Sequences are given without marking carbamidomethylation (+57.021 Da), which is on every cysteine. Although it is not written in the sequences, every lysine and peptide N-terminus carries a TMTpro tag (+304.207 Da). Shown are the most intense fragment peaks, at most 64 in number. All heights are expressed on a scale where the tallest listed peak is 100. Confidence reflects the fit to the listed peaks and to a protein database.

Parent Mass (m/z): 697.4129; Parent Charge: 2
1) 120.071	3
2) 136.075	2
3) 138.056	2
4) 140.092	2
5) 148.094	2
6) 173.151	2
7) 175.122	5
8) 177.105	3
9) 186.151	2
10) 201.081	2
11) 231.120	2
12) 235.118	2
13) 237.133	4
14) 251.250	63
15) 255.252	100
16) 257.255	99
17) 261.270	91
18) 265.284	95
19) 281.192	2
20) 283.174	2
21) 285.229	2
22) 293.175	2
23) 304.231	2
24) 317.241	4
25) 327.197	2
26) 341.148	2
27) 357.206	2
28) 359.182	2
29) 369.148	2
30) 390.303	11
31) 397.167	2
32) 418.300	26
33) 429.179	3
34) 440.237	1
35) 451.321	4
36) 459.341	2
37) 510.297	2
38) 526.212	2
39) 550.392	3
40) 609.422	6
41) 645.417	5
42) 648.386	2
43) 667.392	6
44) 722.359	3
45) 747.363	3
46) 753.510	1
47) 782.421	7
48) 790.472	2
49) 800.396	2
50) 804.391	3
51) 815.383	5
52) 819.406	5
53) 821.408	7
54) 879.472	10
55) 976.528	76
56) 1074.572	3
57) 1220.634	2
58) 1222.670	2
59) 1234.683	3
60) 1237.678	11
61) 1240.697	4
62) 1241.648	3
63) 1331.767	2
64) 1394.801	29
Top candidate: IPPDSEK
Probability: 70%
Lower-ranked matches: LPPDSEK (25%)
Neutral mass: 1392.811 Da
Peak assignments under the best match: 390.303 [a1]; 418.300 [b1]; 440.237 [y5²⁺]; 451.321 [y1]; 667.392 [y3]; 782.421 [y4]; 879.472 [y5]; 976.528 [y6]

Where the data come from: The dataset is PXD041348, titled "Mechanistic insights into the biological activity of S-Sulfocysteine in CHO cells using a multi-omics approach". Sample: Cricetulus griseus. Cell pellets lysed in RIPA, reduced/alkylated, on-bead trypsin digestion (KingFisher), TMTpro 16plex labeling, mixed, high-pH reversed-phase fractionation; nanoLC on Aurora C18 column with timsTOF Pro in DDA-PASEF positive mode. Sample conditions: run type: fraction series; strain: CHO-K1 GS; material: cells; extract: tryptic peptides, high pH reversed-phase fraction; fraction: fraction 2. The peptides come from proteins digested with trypsin. Instrument = timsTOF Pro.